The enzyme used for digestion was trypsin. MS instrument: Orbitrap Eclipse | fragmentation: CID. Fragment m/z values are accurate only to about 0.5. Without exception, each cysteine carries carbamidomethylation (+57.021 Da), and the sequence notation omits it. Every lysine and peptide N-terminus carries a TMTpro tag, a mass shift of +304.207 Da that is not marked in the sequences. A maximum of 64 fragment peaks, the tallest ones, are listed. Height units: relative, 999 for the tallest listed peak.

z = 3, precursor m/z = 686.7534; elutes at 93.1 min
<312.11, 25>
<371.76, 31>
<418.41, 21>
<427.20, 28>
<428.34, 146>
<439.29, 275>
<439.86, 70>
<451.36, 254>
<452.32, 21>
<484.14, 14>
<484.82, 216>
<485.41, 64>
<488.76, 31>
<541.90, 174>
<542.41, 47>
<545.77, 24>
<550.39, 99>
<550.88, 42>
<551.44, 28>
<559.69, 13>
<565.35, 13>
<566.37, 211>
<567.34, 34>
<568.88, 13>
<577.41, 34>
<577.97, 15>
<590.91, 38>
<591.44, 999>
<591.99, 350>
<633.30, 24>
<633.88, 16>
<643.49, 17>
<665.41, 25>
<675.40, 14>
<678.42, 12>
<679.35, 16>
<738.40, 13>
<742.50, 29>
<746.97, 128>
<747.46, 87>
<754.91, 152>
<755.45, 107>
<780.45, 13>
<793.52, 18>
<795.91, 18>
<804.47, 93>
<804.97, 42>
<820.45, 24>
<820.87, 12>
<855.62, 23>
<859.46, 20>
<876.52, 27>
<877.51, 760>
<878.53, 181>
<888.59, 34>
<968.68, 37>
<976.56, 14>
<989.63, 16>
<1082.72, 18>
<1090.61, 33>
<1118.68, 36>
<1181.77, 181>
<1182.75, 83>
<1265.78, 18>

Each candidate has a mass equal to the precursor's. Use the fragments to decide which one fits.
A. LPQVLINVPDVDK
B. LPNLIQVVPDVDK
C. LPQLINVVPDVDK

A; LPQVLINVPDVDK. The b and y ion matches total 18 for A, 14 for B and 13 for C.

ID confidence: 0.99
Marked peaks: {"b8++": 591.44, "y5": 877.51, "y5++": 439.29, "y1": 451.36, "b6++": 484.82, "y2": 566.37, "y5 13C": 878.53, "b8": 1181.77, "b7++": 541.90, "b5++": 428.34, "b11++": 746.97, "b12++": 804.47, "b8 13C": 1182.75, "b6": 968.68, "y2 13C": 567.34, "y7": 1090.61, "y6++": 488.76, "b4": 742.50, "y3": 665.41, "y7++": 545.77, "b5": 855.62, "y1 13C": 452.32, "b1": 418.41, "b7": 1082.72, "y6": 976.56}